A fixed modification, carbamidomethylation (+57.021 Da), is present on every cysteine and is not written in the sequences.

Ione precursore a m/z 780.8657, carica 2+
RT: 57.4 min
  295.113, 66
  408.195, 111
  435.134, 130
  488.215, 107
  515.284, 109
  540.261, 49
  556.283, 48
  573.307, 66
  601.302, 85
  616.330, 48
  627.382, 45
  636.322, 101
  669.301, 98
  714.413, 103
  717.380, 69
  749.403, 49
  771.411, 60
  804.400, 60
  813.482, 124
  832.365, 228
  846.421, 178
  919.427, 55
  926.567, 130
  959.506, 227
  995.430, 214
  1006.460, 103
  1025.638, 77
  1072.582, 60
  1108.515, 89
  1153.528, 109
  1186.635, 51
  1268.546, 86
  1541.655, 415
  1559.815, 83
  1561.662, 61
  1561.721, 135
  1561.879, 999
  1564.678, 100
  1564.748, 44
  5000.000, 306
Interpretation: M[Oxidation]FLFSDGQANVGMK, 90%
Mods: oxidation on M1 | Intensity explained: 14% | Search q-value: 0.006 | Observed mass: 1559.717 Da
Fragment ions: {"995.430": "b9-H2O", "408.195": "b3", "1153.528": "y11", "1006.460": "y10", "295.113": "b2", "804.400": "y8", "919.427": "y9"}
Probably co-isolated: KYNMVIVSPILER/2 at m/z 781.45, with y5 627.382, y6 714.413, b6 749.403, y7 813.482, y8 926.567, y9 1025.638

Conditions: This one is from Adineta vaga. Conditions of this sample: material: whole animal soluble protein extract. The protein sample was treated with trypsin for digestion. Measurements were performed with timsTOF Pro as the instrument.